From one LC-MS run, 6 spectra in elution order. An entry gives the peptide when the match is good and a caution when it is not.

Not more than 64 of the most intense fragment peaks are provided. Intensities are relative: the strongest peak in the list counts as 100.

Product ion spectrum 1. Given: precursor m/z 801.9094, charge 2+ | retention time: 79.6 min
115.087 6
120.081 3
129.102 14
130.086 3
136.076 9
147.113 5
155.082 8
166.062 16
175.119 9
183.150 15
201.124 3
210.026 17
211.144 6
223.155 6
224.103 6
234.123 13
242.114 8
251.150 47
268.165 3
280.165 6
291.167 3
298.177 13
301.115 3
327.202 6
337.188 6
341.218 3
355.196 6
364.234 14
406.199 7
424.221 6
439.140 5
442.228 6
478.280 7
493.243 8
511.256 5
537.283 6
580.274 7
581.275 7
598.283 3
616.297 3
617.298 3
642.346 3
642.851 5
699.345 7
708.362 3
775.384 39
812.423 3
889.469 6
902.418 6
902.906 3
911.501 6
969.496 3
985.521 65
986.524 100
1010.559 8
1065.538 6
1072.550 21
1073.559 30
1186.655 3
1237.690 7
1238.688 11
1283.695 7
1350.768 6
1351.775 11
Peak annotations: 175.12 y(1); 775.38 y(6); 985.52 y(8); 1072.55 y(9); 616.30 b(7); 301.12 b(4)-H2O; 511.26 b(6)-H2O; 598.28 b(7)-H2O; 224.10 internal SGP-H2O; 242.11 internal SGP; 268.17 internal GPL; 280.17 internal PLS-H2O; 298.18 internal PLS; 355.20 internal SGPL; 120.08 immonium F; 617.30 b(7) 13C; 986.52 y(8) 13C; 1073.56 y(9) 13C
Best hit: SSSGPLSPLPNNFQR at M+2 - 75%

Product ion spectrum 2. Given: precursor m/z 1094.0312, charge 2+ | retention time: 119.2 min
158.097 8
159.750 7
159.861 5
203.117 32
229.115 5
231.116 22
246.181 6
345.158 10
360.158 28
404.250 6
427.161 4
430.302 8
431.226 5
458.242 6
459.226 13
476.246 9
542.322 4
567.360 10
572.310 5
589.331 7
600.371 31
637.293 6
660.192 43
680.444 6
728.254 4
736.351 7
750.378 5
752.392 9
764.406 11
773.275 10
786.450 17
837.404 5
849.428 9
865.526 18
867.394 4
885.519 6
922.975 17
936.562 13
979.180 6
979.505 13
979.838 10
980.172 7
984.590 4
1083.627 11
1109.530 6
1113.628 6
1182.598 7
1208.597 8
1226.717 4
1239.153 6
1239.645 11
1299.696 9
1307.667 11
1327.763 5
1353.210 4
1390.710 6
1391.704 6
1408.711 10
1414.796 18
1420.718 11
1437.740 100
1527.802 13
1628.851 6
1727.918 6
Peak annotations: 404.25 y(3); 600.37 y(5); 786.45 y(6); 885.52 y(7); 984.59 y(8); 1113.63 y(9); 1226.72 y(10); 1327.76 y(11); 1414.80 y(12); 660.19 b(6); 773.28 b(7)
Best hit: C(+39.99)SEENGISTLEVVWPVKEK - 70%

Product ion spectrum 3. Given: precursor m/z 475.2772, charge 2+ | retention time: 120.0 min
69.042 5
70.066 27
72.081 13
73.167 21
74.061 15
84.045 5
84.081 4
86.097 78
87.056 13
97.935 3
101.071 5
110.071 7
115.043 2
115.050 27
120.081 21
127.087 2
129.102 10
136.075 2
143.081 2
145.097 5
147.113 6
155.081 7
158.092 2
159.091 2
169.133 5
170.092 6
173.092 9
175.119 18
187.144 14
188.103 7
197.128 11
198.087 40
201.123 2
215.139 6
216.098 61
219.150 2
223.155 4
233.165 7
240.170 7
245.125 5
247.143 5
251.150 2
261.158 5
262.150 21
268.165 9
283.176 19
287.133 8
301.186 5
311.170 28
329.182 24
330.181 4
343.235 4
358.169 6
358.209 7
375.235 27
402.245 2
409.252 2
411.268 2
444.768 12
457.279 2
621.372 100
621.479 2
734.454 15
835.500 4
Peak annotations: 175.12 y(1); 262.15 y(2); 375.24 y(3); 621.37 y(5); 734.45 y(6); 835.50 y(7); 115.05 b(1); 216.10 b(2); 329.18 b(3); 158.09 y(1)-NH3; 245.13 y(2)-NH3; 358.21 y(3)-NH3; 457.28 y(4)-NH3; 409.25 y(7)-H2O(2+); 198.09 b(2)-H2O; 311.17 b(3)-H2O; 87.06 a(1); 188.10 a(2); 301.19 a(3); 187.14 internal TL-CO; 197.13 internal TL-H2O; 201.12 internal LS; 215.14 internal TL; 219.15 internal FV-CO; 233.17 internal LF-CO; 247.14 internal FV; 261.16 internal LF; 72.08 immonium V; 74.06 immonium T; 86.10 immonium L/I; 120.08 immonium F
Best hit: (+43.01)-ATLFVLSR - 90%
Cleavages seen: 6 of 7; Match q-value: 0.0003; Residues whose order the peaks leave open: F4-V5

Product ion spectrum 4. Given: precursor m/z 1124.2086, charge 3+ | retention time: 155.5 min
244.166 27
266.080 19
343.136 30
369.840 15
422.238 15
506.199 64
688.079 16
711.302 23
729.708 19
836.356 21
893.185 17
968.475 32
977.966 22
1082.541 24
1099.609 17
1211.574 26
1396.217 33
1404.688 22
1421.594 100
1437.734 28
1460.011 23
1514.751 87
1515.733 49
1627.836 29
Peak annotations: 244.17 y(2); 968.48 y(8); 1082.54 y(9); 1211.57 y(10); 1437.73 y(12); 836.36 b(15)(2+)
Best hit: AGETYVHSFGMTENFFILLENPYFMSVPK at M+2 - 60%

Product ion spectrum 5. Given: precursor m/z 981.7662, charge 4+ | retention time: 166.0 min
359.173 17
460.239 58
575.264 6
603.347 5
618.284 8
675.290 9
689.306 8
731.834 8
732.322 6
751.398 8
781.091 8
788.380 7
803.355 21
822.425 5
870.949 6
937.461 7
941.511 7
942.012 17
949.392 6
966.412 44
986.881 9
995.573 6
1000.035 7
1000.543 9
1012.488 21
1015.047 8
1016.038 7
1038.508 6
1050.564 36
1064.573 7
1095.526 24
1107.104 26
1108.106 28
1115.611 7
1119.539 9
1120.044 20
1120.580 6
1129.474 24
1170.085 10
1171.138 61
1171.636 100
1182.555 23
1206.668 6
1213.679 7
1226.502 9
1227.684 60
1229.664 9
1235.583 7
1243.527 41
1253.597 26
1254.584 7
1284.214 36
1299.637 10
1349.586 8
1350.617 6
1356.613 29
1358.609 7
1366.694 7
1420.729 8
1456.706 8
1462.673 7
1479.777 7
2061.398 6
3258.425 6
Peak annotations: 460.24 y(4); 575.26 y(5); 689.31 y(6); 803.36 y(7); 966.41 y(8); 1129.47 y(9); 1243.53 y(10); 1356.61 y(11); 941.51 b(17)(2+); 1015.05 b(18)(2+); 1050.56 b(19)(2+); 1107.10 b(20)(2+); 1171.14 b(21)(2+); 781.09 b(21)(3+); 1227.68 b(22)(2+); 1284.21 b(23)(2+); 949.39 y(8)-NH3; 1226.50 y(10)-NH3; 942.01 b(17)(2+) 13C; 1171.64 b(21)(2+) 13C
Best hit: TLEAGLIPFRDFASLHLFALQLLINYYNNDPDTK at M+1 - 90%
Cleavages seen: 14 of 33; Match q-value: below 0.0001; Residues whose order the peaks leave open: T1-L17, P31-K34

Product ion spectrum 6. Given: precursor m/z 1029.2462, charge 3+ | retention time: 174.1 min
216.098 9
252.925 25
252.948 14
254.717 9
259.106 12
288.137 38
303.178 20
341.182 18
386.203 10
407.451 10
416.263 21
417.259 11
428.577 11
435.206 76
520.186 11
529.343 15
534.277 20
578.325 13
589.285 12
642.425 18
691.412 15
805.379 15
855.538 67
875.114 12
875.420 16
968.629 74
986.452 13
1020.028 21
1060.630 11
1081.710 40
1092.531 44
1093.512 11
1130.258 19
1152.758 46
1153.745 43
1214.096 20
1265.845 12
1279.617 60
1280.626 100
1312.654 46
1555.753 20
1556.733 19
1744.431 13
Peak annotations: 303.18 y(2); 416.26 y(3); 529.34 y(4); 642.43 y(5); 855.54 y(7); 968.63 y(8); 1081.71 y(9); 1152.76 y(10); 1265.85 y(11); 386.20 b(4); 578.33 b(6)-H2O; 691.41 b(7)-H2O
Best hit: GLNTPIITQNENGPC(+57.02)PLLAIINVLLLQR at M+1 - 80% or GLNTPIITQNEN(+0.98)GPC(+57.02)PLLAIINVLLLQR - 10%
The extra dalton could be deamidation or an isotope peak.

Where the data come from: The specimen is from Nematostella vectensis. The digestion used trypsin. Spectra from Q Exactive, fragmentation method HCD.